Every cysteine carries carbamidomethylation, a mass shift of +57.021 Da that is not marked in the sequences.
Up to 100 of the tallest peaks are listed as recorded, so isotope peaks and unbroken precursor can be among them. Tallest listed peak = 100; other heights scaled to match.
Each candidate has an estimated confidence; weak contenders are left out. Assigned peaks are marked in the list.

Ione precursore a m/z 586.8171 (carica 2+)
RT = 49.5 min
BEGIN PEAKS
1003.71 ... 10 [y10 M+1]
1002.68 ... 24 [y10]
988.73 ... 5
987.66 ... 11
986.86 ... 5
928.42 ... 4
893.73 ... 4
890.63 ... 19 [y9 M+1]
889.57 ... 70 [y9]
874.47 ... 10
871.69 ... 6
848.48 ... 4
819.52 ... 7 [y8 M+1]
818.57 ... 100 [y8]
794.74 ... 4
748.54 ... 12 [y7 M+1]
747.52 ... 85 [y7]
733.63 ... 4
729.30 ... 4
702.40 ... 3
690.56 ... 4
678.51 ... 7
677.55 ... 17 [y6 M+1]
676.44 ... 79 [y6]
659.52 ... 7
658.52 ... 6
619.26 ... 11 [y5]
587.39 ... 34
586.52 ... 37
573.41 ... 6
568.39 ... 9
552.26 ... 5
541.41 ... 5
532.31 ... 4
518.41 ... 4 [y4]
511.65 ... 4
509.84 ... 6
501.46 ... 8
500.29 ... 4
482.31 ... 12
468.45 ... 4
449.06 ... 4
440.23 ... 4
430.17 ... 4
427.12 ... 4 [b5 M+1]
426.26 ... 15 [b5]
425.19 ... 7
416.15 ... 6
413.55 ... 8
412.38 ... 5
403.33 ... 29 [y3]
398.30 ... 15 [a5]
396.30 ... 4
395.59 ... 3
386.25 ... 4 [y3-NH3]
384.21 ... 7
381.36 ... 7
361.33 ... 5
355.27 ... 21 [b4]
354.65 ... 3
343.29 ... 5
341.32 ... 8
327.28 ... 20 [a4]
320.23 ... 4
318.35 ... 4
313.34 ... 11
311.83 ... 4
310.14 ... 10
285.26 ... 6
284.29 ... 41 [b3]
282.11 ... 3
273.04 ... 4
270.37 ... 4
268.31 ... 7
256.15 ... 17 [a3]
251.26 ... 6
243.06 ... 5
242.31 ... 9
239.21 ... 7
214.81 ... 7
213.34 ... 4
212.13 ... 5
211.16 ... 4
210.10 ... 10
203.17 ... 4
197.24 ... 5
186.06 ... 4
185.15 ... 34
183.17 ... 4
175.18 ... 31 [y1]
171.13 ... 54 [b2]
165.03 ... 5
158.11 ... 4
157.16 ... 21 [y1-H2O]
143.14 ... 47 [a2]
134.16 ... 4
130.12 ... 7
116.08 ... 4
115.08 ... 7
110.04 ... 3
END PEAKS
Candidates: {"AVLAAAGTDLDR": "99%"}
Molecular formula: C49H85N15O18
Monoisotopic mass: 1171.6197 Da
Share of listed intensity explained: 60%
Bonds covered: 9 of 11
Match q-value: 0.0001
Source protein: Protein translation inhibitor, putative (DR_2512, Q9RRH9)
Residues: 59-70

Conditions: The digest was prepared with trypsin. The experiment used HCD for fragmentation. Fragments were measured at unit resolution, so match them within 0.5 m/z.